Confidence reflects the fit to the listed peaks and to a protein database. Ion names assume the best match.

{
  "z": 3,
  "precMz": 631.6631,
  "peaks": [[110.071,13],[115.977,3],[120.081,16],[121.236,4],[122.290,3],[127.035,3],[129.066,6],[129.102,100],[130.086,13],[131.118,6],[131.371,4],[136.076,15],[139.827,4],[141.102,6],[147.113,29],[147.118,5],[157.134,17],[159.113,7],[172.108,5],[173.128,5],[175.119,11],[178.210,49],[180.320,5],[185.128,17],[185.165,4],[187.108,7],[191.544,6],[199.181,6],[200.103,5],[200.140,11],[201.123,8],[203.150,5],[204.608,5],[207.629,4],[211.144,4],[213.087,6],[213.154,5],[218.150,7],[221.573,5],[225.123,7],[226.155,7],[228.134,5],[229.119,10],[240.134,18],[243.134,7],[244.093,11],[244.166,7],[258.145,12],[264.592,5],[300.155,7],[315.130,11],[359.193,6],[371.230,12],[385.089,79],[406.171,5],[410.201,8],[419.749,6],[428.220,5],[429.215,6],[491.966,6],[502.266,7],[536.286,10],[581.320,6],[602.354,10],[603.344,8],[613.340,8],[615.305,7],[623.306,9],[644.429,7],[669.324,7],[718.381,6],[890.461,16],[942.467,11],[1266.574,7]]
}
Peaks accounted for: none
Top candidate: unknown
Neutral mass: 1891.967 Da

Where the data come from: Source organism: Borreliella burgdorferi. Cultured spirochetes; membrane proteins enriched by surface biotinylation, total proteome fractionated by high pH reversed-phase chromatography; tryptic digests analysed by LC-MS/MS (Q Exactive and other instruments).